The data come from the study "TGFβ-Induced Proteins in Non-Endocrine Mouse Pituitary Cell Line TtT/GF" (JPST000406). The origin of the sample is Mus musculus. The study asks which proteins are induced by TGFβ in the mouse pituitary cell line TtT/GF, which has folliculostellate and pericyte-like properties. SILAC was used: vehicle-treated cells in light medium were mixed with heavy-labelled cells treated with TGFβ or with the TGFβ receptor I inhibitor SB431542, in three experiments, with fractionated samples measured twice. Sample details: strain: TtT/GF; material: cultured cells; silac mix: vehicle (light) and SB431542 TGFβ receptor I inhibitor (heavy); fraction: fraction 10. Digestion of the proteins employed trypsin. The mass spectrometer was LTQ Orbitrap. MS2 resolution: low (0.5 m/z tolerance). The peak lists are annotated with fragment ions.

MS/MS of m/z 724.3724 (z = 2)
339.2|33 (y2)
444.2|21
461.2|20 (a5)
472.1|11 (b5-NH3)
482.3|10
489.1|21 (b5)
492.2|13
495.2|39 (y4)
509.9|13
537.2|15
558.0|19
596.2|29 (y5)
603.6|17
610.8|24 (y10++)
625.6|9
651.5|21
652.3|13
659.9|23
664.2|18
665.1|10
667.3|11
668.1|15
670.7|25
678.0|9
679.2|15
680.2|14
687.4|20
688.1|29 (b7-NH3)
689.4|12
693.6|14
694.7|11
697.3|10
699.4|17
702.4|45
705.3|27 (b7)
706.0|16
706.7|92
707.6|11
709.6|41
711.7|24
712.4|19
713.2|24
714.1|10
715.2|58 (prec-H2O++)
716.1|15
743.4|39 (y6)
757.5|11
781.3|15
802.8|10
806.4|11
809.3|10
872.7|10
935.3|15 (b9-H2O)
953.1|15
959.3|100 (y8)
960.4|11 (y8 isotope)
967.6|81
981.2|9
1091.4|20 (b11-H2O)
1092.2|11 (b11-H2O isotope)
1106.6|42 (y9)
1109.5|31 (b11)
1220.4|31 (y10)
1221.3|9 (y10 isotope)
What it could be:
#1 AGVNFSEFTGVWK(+6.02) (secure)
PTMs: a heavy SILAC label on K13
Elemental formula: C62[13C]6H96N16O19
Monoisotopic mass: 1446.7239 Da
Precursor mass error: +4.4 ppm
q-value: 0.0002
From protein: Programmed cell death protein 6 (Pdcd6, P12815)
Residues: 78-90
Organism: Mus musculus
Order taken from the database: A1-V3, S6-E7, G10-V11, W12-K13